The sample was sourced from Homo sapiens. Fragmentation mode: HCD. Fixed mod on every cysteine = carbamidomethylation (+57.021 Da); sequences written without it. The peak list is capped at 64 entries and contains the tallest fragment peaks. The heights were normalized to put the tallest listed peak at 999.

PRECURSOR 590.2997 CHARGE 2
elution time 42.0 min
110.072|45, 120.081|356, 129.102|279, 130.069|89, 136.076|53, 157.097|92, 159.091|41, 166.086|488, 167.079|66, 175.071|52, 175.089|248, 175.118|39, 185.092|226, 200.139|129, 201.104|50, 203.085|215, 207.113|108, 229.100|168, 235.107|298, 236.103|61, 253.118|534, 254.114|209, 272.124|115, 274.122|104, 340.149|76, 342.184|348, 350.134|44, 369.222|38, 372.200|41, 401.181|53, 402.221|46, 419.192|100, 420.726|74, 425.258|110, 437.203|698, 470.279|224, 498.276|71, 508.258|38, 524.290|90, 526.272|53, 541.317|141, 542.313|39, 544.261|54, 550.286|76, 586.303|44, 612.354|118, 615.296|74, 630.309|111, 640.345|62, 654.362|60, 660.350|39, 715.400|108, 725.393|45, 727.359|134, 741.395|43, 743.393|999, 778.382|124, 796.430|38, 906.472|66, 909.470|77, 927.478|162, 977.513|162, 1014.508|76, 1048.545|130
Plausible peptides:
- MAAKPMLPSSF, probability 0.99
Elemental formula: C53H86N12O14S2 | Calculated monoisotopic mass: 1178.5828 Da | Bond coverage: 9 of 10 | Source protein: Homeobox protein MSX-2 (MSX2, P35548) | Protein positions: 210-220 | Taxon: Homo sapiens | Residues the ladder does not order: P5-M6
Peak labels:
| m/z | ion |
|---|---|
| 120.08 | Imm-F |
| 157.10 | internal-PS-CO |
| 166.09 | y1 |
| 175.07 | internal-SS |
| 175.09 | a2 |
| 185.09 | internal-PS |
| 200.14 | internal-AK |
| 201.10 | internal-PM-CO |
| 203.09 | b2 |
| 229.10 | internal-PM |
| 235.11 | y2-H2O |
| 253.12 | y2 |
| 254.11 | internal-PSS-H2O |
| 272.12 | internal-PSS |
| 274.12 | b3 |
| 340.15 | y3 |
| 342.18 | internal-PML |
| 372.20 | b7++ |
| 402.22 | b4 |
| 419.19 | y4-H2O |
| 420.73 | b8++ |
| 437.20 | y4 |
| 470.28 | internal-KPML |
| 526.27 | internal-PMLPS |
| 550.29 | y5 |
| 630.31 | b6 |
| 715.40 | a7 |
| 743.39 | b7 |
| 778.38 | y7 |
| 906.47 | y8 |
| 909.47 | b9-H2O |
| 927.48 | b9 |
| 977.51 | y9 |
| 1014.51 | b10 |
| 1048.55 | y10 |